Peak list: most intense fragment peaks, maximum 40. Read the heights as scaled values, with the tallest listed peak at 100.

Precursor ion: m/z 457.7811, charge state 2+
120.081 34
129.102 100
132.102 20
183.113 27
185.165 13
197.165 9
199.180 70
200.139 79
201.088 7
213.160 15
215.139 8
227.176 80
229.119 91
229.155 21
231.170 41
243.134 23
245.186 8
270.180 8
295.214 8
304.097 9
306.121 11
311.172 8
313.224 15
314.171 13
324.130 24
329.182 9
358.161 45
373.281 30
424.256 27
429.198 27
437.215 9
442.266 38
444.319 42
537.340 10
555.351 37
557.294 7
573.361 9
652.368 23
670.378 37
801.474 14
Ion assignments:
132.102 y1
227.176 y2-H2O
229.119 b2
245.186 y2
311.172 internal EAK-H2O
313.224 internal AKL
314.171 internal LEA
329.182 internal EAK
358.161 internal DLE
373.281 y3
429.198 internal DLEA
442.266 internal LEAK
444.319 y4
555.351 y5-H2O
573.361 y5
652.368 b6-H2O
670.378 b6
801.474 y7
Best match: IDLEAKLL
Chance of being right: 99%
Alternatives: n/a
Mods: none | Intensity explained: 49% | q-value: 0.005 | Precursor neutral mass: 913.548 Da | Order not shown by the fragments: none

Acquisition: The biological source of the sample is Caenorhabditis elegans. The sample: strain: syp-4::ha(ie29); gfp::cosa-1(meIs8); genotype: HA-tagged SYP-4, GFP-tagged COSA-1; material: meiotic nuclei from germline; time: young adult (48 hours after L1); medium: peptone-enriched nematode growth medium with E. coli OP50; treatment: bait: anti-HA antibody (SYP-4::HA); extract: anti-HA immunoprecipitation, in-gel digestion. Digest: chymotrypsin.